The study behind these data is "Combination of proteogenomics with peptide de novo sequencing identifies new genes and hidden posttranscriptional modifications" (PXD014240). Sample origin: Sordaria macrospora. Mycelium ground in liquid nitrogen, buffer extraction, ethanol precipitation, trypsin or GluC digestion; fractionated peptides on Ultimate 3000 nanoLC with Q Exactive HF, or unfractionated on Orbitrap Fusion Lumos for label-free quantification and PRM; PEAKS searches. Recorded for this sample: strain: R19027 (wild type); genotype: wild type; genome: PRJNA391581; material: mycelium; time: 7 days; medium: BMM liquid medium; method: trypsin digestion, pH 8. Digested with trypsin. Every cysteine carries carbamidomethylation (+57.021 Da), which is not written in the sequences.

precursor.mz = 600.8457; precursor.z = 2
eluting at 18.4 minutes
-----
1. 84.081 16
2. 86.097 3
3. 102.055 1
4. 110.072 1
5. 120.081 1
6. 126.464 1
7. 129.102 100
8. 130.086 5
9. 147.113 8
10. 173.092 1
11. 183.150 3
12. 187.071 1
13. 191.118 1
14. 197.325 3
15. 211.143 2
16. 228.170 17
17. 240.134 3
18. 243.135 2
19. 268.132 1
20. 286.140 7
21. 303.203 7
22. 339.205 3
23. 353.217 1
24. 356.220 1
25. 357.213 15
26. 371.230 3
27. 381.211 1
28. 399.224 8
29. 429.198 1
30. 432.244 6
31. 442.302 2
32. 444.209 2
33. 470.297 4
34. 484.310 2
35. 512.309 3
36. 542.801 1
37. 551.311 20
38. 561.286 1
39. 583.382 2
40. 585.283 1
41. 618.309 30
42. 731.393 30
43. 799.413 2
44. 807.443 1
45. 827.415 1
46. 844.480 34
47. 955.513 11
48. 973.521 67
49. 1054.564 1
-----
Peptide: VKEILGEEGVK
Confidence in the match: 99%
Elemental formula: C53H93N13O18
Explained intensity: 92%
Backbone bonds with an ion: 10 of 10
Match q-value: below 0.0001
Protein match: Amidophosphoribosyltransferase (SMACR_04380, A0A8S8ZJQ4)
Protein positions: 294-304
Organism: Sordaria macrospora
Measured neutral mass: 1199.677 Da
Residues the ladder does not order: none
Marked peaks:
- y1, 147.113
- y3, 303.203
- y4, 432.244
- y5, 561.286
- y6, 618.309
- y7, 731.393
- y8, 844.480
- y9, 973.521
- y10²⁺, 551.311
- b2, 228.170
- b3, 357.213
- b4, 470.297
- b5, 583.382
- b9, 955.513
- y1-H2O, 129.102
- y1-NH3, 130.086
- y10-NH3²⁺, 542.801
- b2-NH3, 211.143
- b3-H2O, 339.205
- a4, 442.302
- internal GE, 187.071
- internal EI, 243.135
- internal EGV, 286.140
- internal KEI-H2O, 353.217
- internal EIL, 356.220
- internal KEI, 371.230
- internal LGEE, 429.198
- internal KEIL, 484.310
- K-NH3 immonium, 84.081
- L/I immonium, 86.097
- E immonium, 102.055